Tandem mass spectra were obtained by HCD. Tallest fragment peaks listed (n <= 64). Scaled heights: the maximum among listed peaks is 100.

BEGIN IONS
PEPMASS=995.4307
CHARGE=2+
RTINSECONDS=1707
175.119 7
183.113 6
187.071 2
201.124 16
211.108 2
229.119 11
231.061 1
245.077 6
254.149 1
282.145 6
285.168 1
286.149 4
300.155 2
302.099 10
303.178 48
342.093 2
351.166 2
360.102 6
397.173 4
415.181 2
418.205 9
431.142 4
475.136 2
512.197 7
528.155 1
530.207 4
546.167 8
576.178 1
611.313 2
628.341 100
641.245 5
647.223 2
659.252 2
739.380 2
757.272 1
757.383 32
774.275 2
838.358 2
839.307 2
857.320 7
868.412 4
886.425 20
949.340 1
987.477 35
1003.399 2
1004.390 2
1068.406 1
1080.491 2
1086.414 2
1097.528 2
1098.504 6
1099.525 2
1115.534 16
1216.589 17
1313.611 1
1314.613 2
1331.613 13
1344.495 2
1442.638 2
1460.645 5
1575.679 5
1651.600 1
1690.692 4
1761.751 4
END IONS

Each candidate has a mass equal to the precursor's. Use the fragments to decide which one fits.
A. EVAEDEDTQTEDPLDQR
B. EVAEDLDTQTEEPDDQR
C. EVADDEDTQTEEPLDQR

Best fit: C
How many b and y ions does each candidate match? 8 for A, 7 for B and 20 for C.

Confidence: 0.99
Ions assigned: 175.12 [y(1) +R], 303.18 [y(2) +Q], 418.21 [y(3) +D], 628.34 [y(5) +PL], 757.38 [y(6) +E], 886.43 [y(7) +E], 987.48 [y(8) +T], 1115.53 [y(9) +Q], 1216.59 [y(10) +T], 1331.61 [y(11) +D], 1460.65 [y(12) +E], 1575.68 [y(13) +D], 1690.69 [y(14) +D], 1761.75 [y(15) +A], 229.12 [b(2) +EV], 300.16 [b(3) +A], 415.18 [b(4) +D], 530.21 [b(5) +D], 659.25 [b(6) +E], 774.28 [b(7) +D], 285.17 [y(2)-H2O], 286.15 [y(2)-NH3], 611.31 [y(5)-NH3], 739.38 [y(6)-H2O], 868.41 [y(7)-H2O], 1097.53 [y(9)-H2O], 1098.50 [y(9)-NH3], 1313.61 [y(11)-H2O], 1442.64 [y(12)-H2O], 211.11 [b(2)-H2O], 282.15 [b(3)-H2O], 397.17 [b(4)-H2O], 512.20 [b(5)-H2O], 641.25 [b(6)-H2O], 857.32 [b(8)-H2O], 1086.41 [b(10)-H2O], 1344.50 [b(12)-H2O], 201.12 [a(2)], 187.07 [internal AD], 231.06 [internal DD], 245.08 [internal DE], 302.10 [internal ADD], 342.09 [internal DDE-H2O], 360.10 [internal DDE], 431.14 [internal ADDE], 1314.61 [y(11)-H2O M+1]